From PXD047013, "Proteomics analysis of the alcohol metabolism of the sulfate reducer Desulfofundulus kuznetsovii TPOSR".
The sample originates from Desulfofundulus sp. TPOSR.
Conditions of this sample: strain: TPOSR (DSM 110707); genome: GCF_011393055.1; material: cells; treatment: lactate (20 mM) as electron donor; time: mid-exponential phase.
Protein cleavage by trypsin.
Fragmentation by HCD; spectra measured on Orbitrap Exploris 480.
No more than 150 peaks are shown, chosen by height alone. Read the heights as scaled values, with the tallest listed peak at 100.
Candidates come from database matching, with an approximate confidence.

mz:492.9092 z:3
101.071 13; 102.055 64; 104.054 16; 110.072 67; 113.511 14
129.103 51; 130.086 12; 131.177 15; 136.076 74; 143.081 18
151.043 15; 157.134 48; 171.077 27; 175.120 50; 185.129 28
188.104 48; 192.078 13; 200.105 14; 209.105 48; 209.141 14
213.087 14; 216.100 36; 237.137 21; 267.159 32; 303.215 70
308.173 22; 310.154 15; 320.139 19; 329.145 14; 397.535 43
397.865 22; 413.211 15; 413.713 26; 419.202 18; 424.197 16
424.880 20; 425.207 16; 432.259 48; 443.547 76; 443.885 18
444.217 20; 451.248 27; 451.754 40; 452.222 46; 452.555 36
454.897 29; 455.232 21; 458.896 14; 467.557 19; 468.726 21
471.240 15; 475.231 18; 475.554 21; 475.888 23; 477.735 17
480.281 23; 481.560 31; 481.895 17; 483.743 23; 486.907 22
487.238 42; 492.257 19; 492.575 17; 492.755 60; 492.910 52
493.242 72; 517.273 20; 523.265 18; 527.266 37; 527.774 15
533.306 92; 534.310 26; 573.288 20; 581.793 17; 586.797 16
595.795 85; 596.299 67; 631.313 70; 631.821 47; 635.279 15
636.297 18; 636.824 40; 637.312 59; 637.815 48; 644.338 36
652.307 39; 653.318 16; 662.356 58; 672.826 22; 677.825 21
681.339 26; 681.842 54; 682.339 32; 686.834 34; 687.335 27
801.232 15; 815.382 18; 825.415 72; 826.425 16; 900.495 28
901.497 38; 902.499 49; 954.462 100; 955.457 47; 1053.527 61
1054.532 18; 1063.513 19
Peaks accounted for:
y1 +R: 175.120
y2 +K: 303.215
y3 +E: 432.259
y4 +T: 533.306
y4^2: 267.159
y5 +E: 662.356
y6 +Y: 825.415
y6^2: 413.211
y7 +E: 954.462
y7^2: 477.735
y8 +V: 1053.527
y8^2: 527.266
y9^2 +H: 595.795
y9^3: 397.535
y10^2 +A: 631.313
y11^2 +T: 681.842
y11^3: 454.897
b2 +NT: 216.100
b4 +AH: 424.197
b5 +V: 523.265
b6 +E: 652.307
b7 +Y: 815.382
y5-H2O: 644.338
y7-H2O^2: 468.726
y9-H2O^2: 586.797
y11-H2O^2: 672.826
b6-NH3: 635.279
a2: 188.104
precursor-H2O^3: 486.907
precursor-NH3^3: 487.238
precursor^3: 492.910
internal AH: 209.105
internal HV-CO: 209.141
internal HV: 237.137
internal AHV: 308.173
internal TAH: 310.154
imm E: 102.055
imm H: 110.072
imm Y: 136.076
y9^3 M+1: 397.865
y11^3 M+1: 455.232
precursor^3 M+1: 493.242
y4 M+1: 534.310
y9^2 M+1: 596.299
y11^2 M+1: 682.339
y6 M+1: 826.425
y7 M+1: 955.457
y8 M+1: 1054.532
Best match: NTAHVEYETEKR, 99%
PTMs: none; Elemental formula: C62H97N19O23; Calculated monoisotopic mass: 1475.7005 Da; Precursor error: +3.6 ppm; Bonds covered: 11 of 11; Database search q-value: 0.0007